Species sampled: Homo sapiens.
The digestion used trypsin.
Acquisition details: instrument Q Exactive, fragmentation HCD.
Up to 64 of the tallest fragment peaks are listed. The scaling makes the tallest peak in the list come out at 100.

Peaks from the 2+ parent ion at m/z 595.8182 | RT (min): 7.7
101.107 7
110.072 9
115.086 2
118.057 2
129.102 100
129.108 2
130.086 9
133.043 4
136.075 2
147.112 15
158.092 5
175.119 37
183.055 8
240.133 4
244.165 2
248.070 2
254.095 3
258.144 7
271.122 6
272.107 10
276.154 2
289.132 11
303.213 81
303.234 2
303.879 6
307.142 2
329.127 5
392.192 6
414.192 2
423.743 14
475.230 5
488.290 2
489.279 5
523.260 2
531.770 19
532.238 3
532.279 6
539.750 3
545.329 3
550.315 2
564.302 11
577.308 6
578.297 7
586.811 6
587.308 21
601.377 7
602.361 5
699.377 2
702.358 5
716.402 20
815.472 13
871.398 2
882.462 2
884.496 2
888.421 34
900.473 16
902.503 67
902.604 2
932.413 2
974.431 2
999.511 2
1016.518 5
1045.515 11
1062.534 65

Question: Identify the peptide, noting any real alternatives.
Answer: KC[Carbamidomethyl]SVNLAN[Deamidated]KR (99%)

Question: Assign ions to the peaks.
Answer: 175.12 [y1]; 303.21 [y2]; 489.28 [y4]; 602.36 [y5]; 716.40 [y6]; 815.47 [y7]; 902.50 [y8]; 1062.53 [y9]; 531.77 [y9^2]; 289.13 [b2]; 475.23 [b4]; 702.36 [b6]; 888.42 [b8]; 1016.52 [b9]; 158.09 [y1-NH3]; 699.38 [y6-NH3]; 884.50 [y8-H2O]; 1045.52 [y9-NH3]; 523.26 [y9-NH3^2]; 271.12 [b2-H2O]; 272.11 [b2-NH3]; 871.40 [b8-NH3]; 101.11 [a1]; 586.81 [precursor-H2O^2]; 587.31 [precursor-NH3^2]; 248.07 [C[Carbamidomethyl]S internal]; 133.04 [immonium C(cam)]

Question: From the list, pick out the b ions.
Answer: b2, b4, b6, b8 and b9.

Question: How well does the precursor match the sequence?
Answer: Calculated m/z: 595.8191; error: -1.6 ppm.

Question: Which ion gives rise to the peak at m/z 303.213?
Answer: The ion observed at m/z 303.213 is y2. It represents the last 2 residues (KR), charge 1+.

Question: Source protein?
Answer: Isoform 1 of Four and a half LIM domains protein 1 (FHL1, Q13642-1), residues 254 to 263; it is shared, with other genes numbering 2.